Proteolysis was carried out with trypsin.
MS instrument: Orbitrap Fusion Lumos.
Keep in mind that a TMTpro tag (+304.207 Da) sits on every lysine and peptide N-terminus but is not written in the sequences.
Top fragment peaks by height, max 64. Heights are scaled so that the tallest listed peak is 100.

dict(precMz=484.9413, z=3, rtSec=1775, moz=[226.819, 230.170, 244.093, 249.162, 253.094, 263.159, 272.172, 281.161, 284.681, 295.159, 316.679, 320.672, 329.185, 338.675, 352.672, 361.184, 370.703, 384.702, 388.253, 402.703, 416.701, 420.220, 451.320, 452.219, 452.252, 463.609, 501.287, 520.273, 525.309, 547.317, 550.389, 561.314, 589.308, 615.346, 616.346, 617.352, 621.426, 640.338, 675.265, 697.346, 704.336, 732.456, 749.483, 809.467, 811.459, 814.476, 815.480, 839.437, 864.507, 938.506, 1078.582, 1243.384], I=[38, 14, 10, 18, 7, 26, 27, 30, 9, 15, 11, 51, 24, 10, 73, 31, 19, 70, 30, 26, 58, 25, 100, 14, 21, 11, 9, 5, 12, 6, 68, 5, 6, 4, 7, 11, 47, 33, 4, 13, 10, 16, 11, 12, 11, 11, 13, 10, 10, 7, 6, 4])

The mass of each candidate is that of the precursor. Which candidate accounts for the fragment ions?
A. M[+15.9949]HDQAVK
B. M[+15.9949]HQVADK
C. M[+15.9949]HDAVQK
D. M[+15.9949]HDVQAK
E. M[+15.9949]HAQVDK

The peptide is M[+15.9949]HDQAVK (A). How many b and y ions does each candidate match? 13 for A, 6 for B, 9 for C, 9 for D and 6 for E.

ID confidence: 99%
Assigned peaks: internal DQ (244.093) | internal HD (253.094) | b2++ (295.159) | b3++ (352.672) | b4++ (416.701) | y1 (451.320) | b5++ (452.219) | b1 (452.252) | p-CH4SO+++ (463.609) | y6++ (501.287) | b2-CH4SO (525.309) | y2 (550.389) | a2 (561.314) | b2 (589.308) | y3 (621.426) | b3-CH4SO (640.338) | b3 (704.336) | y4-NH3 (732.456) | y4 (749.483) | b5-CH4SO (839.437) | y5 (864.507) | b6-CH4SO (938.506)